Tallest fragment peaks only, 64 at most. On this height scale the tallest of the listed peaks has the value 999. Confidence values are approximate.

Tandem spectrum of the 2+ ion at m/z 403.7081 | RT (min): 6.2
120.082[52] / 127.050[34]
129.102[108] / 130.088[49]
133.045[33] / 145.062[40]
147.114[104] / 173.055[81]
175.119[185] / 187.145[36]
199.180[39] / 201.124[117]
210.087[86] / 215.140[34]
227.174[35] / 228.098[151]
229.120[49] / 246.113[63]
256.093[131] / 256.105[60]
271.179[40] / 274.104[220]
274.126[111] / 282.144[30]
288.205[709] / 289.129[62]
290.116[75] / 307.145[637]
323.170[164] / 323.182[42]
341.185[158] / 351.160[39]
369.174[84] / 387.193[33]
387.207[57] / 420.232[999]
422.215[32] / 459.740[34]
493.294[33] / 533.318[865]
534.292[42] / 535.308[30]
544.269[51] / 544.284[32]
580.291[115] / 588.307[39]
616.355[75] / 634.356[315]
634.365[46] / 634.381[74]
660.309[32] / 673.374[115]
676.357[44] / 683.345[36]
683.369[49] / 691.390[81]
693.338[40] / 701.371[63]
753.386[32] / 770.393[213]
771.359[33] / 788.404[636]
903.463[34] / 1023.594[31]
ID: DGTLLC[+57.0215]K (confident, 99%)
PTMs: carbamidomethylation on C6; Monoisotopic mass: 805.4004 Da; Mass error: +1.6 ppm; Explained intensity: 54%; Cleavages seen: 6 of 6; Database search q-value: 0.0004; Observed mass: 805.402 Da; Order taken from the database: none
Annotated peaks:
120.082[52] [unknown] / 127.050[34] [unknown]
129.102[108] [y1-H2O] / 130.088[49] [y1-NH3]
133.045[33] [imm(C(cam))] / 145.062[40] [a2]
147.114[104] [y1] / 173.055[81] [b2]
175.119[185] [unknown] / 187.145[36] [internal TL-CO]
199.180[39] [unknown] / 201.124[117] [unknown]
210.087[86] [unknown] / 215.140[34] [internal TL]
227.174[35] [unknown] / 228.098[151] [unknown]
229.120[49] [unknown] / 246.113[63] [a3]
256.093[131] [b3-H2O] / 256.105[60] [unknown]
271.179[40] [unknown] / 274.104[220] [b3]
274.126[111] [internal LC[+57.0215]] / 282.144[30] [unknown]
288.205[709] [unknown] / 289.129[62] [unknown]
290.116[75] [y2-NH3] / 307.145[637] [y2]
323.170[164] [unknown] / 323.182[42] [unknown]
341.185[158] [unknown] / 351.160[39] [unknown]
369.174[84] [b4-H2O] / 387.193[33] [b4]
387.207[57] [internal LLC[+57.0215]] / 420.232[999] [y3]
422.215[32] [unknown] / 459.740[34] [unknown]
493.294[33] [unknown] / 533.318[865] [y4]
534.292[42] [unknown] / 535.308[30] [unknown]
544.269[51] [unknown] / 544.284[32] [unknown]
580.291[115] [unknown] / 588.307[39] [unknown]
616.355[75] [y5-H2O] / 634.356[315] [y5]
634.365[46] [unknown] / 634.381[74] [unknown]
660.309[32] [b6] / 673.374[115] [y6-H2O]
676.357[44] [unknown] / 683.345[36] [unknown]
683.369[49] [unknown] / 691.390[81] [y6]
693.338[40] [unknown] / 701.371[63] [unknown]
753.386[32] [unknown] / 770.393[213] [unknown]
771.359[33] [unknown] / 788.404[636] [unknown]
903.463[34] [unknown] / 1023.594[31] [unknown]

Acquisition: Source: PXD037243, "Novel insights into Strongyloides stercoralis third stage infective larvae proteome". Sample source (organism): Strongyloides stercoralis. Conditions of this sample: material: infective third-stage larvae (iL3); time: 3 days agar plate culture; extract: RapiGest SF in TEAB lysate, tryptic digest. Digestion of the proteins employed trypsin. MS/MS acquired on TripleTOF 5600.